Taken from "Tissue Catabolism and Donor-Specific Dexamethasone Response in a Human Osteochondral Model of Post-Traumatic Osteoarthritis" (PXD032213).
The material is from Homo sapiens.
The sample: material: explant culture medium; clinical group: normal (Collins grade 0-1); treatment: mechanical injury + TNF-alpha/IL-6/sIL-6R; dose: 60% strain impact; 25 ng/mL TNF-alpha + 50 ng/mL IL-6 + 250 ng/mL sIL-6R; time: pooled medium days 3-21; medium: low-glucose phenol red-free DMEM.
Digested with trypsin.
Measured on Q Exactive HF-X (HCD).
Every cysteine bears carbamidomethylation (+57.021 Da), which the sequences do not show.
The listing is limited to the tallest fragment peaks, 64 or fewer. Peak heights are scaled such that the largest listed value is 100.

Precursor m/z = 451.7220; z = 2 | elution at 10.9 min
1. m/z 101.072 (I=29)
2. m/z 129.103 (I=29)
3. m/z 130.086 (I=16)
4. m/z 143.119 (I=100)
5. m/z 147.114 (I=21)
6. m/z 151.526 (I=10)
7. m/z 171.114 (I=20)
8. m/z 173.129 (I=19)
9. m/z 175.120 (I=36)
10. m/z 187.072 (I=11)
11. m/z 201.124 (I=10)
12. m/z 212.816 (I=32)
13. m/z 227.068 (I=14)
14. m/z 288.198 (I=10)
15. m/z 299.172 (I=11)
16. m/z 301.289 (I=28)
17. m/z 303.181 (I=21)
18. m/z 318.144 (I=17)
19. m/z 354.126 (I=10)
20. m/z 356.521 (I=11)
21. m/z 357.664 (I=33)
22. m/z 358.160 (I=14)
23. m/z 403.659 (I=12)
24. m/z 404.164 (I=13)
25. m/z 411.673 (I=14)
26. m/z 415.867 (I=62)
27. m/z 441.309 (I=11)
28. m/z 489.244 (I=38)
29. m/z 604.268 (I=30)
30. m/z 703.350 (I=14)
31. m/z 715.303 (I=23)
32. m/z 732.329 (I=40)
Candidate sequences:
1) GIQDGEQR - very strong, 99%
Formula: C35H59N13O15; Calculated monoisotopic mass: 901.4254 Da; Mass error: +4.5 ppm; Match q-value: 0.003; From protein: Complement C3 (C3, P01024); Protein positions: 274-281; Taxon: Homo sapiens; Measured neutral mass: 901.429 Da; Peptide ends: one end was not made by the enzyme
Interpreted peaks: imm. Q = 101.072, a2 = 143.119, b2 = 171.114, y1 = 175.120, int GE = 187.072, b3 = 299.172, y2 = 303.181, y6-18^2+ = 357.664, y6-17^2+ = 358.160, y4 = 489.244, y5 = 604.268, y6-17 = 715.303, y6 = 732.329